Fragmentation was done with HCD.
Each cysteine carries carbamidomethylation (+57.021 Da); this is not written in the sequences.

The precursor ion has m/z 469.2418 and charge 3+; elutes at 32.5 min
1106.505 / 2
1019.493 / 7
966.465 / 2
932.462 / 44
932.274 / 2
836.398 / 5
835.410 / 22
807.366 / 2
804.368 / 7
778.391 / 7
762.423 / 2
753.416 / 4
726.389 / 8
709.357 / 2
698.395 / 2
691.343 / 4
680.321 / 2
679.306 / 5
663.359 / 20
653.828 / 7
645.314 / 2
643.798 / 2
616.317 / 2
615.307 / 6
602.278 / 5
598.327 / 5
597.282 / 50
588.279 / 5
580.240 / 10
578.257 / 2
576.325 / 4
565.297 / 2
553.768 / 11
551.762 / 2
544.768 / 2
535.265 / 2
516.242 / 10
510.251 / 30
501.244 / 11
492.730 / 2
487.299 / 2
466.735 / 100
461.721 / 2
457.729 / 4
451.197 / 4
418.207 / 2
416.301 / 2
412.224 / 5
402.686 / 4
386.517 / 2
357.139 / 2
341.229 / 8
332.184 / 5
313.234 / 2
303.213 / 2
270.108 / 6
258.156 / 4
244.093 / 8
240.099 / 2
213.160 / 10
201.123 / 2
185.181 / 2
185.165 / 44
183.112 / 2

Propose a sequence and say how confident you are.
  VLSSSPGDSCLRK [secure]

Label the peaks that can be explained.
183.112 LS-H2O internal, 185.165 a2, 201.123 LS internal, 213.160 b2, 270.108 PGD internal, 303.213 y2, 332.184 y5^2, 357.139 SPGD internal, 416.301 y3, 418.207 y7^2, 457.729 y8-H2O^2, 466.735 y8^2, 501.244 y9-H2O^2, 510.251 y9^2, 544.768 y10-H2O^2, 553.768 y10^2, 576.325 y4, 588.279 y11-H2O^2, 597.282 y11^2, 645.314 y12-NH3^2, 653.828 y12^2, 663.359 y5, 778.391 y6, 835.410 y7, 932.462 y8, 1019.493 y9